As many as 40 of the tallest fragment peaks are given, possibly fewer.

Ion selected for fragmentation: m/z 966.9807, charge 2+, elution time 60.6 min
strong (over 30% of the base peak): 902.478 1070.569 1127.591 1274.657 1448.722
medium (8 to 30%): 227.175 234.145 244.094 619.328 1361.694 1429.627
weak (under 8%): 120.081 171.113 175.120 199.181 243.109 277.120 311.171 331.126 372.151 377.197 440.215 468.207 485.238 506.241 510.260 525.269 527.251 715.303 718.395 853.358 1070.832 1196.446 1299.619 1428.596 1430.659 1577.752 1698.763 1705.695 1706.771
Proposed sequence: IGANESSFGPAPSVIEAMR - 99%
PTMs: none
Elemental formula: C83H133N23O28S
Theoretical neutral mass: 1931.9411 Da
Mass error: +3.0 ppm
Backbone bonds with an ion: 13 of 18
Source protein: histidinol-phosphate transaminase (BruAb1_0653, Q57EA6)
Residues: 37-55
Protein's organism: Brucella abortus
Order not fixed by the main ion series: I1-G2, A3-N4, P10-A11, P12-S13, A17-M18
Ion assignments:
m/z 120.081: immonium F
m/z 171.113: b2
m/z 175.120: y1
m/z 243.109: internal-GAN
m/z 244.094: internal-NE
m/z 331.126: internal-NES
m/z 372.151: internal-GANE
m/z 377.197: y3
m/z 468.207: b5-NH3
m/z 485.238: b5
m/z 506.241: y4
m/z 619.328: y5
m/z 718.395: y6
m/z 902.478: y8
m/z 1070.569: y10
m/z 1127.591: y11
m/z 1274.657: y12
m/z 1361.694: y13
m/z 1448.722: y14
m/z 1577.752: y15

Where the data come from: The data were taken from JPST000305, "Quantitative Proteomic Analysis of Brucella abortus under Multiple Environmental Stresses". Taxon: Brucella abortus. Recorded for this sample: strain: 104-M; material: cells. Peptides were produced with trypsin as the protease. Acquired on Q Exactive.